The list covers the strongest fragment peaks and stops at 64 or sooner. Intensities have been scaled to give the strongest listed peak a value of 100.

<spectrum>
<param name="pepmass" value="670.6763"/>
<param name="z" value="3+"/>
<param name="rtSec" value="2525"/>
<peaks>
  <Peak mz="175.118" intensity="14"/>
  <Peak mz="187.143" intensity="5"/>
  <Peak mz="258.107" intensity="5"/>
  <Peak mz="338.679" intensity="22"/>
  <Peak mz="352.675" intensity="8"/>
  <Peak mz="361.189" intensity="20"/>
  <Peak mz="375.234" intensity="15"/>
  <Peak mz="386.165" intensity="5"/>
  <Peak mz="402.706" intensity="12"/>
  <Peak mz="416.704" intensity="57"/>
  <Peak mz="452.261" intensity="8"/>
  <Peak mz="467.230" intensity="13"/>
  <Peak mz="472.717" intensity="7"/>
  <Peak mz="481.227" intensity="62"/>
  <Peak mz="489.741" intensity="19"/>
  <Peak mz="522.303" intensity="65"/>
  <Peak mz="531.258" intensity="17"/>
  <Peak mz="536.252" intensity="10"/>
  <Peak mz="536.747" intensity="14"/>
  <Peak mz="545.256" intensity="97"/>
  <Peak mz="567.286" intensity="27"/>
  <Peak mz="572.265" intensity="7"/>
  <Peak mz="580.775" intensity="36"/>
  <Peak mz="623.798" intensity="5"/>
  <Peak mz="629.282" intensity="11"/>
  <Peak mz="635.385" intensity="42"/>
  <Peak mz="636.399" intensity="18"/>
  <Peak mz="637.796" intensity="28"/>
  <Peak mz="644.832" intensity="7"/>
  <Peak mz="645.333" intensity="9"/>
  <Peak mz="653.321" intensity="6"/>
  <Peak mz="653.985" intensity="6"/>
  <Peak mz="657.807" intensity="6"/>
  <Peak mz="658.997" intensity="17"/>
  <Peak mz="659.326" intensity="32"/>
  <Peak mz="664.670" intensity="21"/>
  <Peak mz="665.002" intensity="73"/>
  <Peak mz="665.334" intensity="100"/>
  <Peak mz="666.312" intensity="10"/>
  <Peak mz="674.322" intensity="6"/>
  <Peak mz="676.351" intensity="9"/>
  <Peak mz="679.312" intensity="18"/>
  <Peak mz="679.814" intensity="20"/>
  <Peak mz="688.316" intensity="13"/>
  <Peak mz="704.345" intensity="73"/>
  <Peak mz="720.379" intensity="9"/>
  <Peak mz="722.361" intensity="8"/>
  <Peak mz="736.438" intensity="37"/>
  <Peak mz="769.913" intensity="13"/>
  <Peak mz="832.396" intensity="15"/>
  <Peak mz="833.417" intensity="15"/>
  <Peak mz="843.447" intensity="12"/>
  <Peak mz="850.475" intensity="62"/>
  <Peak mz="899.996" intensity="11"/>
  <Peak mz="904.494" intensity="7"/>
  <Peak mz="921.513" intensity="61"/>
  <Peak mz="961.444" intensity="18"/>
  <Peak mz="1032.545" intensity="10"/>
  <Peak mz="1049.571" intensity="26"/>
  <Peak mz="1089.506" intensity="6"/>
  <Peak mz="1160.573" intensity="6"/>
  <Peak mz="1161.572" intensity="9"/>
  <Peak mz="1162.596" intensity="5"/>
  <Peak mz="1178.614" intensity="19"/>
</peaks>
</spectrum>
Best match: [Gln->pyro-Glu]-QALRDHQEQANTIFSLR
Assignment confidence: almost certain, 99%
Modifications: cyclisation to pyroglutamate on the N-terminus; Mass error: -0.4 ppm; Matched intensity: 79%; Bonds covered: 12 of 16; Taxon: Homo sapiens; Neutral mass: 2009.007 Da
Assigned peaks:
175.118 y1
258.107 internal QE
352.675 b6^2
375.234 y3
386.165 internal QEQ
416.704 b7^2
452.261 b4
472.717 b8-NH3^2
481.227 b8^2
522.303 y4
536.252 b9-H2O^2
536.747 b9-NH3^2
545.256 b9^2
567.286 b5
572.265 b10-NH3^2
580.775 b10^2
629.282 b11-NH3^2
635.385 y5
637.796 b11^2
644.832 y11-H2O^2
645.333 y11-NH3^2
664.670 parent-H2O^3
665.002 parent-NH3^3
665.334 parent-NH3^3 13C
676.351 a6
679.312 b12-H2O^2
679.814 b12-H2O^2 13C
688.316 b12^2
704.345 b6
736.438 y6
832.396 b7
850.475 y7
904.494 y8-NH3
921.513 y8
961.444 b8
1032.545 y9-NH3
1049.571 y9
1089.506 b9
1178.614 y10

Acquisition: Biological source: Homo sapiens. Proteolysis was carried out with trypsin. Fragmentation = HCD.